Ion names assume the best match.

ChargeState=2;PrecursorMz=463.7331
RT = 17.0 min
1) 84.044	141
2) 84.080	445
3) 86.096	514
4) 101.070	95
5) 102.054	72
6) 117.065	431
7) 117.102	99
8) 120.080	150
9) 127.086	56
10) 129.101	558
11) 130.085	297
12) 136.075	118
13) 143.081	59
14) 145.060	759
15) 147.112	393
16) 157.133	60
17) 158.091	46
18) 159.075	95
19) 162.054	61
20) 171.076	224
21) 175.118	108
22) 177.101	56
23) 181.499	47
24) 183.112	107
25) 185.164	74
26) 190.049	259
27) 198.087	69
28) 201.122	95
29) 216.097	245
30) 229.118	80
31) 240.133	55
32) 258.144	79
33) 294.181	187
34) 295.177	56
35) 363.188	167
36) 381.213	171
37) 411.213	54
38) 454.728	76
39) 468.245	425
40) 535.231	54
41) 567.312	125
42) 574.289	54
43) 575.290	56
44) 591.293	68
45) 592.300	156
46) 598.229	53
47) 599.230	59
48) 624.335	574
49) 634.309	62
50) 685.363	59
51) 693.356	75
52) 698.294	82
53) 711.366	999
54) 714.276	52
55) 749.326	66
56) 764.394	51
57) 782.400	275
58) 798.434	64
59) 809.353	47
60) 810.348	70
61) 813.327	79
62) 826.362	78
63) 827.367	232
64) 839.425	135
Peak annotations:
711.366  y7
145.060  b2
624.335  y6
129.101  y1-H2O
84.080  immonium K-NH3
117.065  a2
468.245  y4
147.112  y1
130.085  y1-NH3
782.400  y8
216.097  b3
294.181  y2
381.213  y3
120.080  immonium F
839.425  y9
567.312  y5
159.075  internal AS
454.728  precursor-H2O++
693.356  y7-H2O
198.087  b3-H2O
411.213  y9-H2O++
764.394  y8-H2O
Rank 1: SGASGVSSFK [confident]
Molecular formula: C39H63N11O15
Theoretical neutral mass: 925.4505 Da
Precursor mass error: +1.2 ppm
Intensity explained: 62%
Bonds covered: 9 of 9
From protein: Dolichyl-diphosphooligosaccharide--protein glycosyltransferase subunit 1 (KIW84_064948, A0A9D4WD63)
Protein positions: 271-280
Protein's organism: Pisum sativum

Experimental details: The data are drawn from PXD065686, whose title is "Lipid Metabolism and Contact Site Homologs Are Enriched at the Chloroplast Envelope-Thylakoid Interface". Source species: Lathyrus oleraceus. Sample conditions: material: chloroplast membrane fraction; extract: sucrose gradient membrane fraction, in-gel tryptic digest. The sample was digested using trypsin. What were the spectra measured on? Orbitrap Eclipse.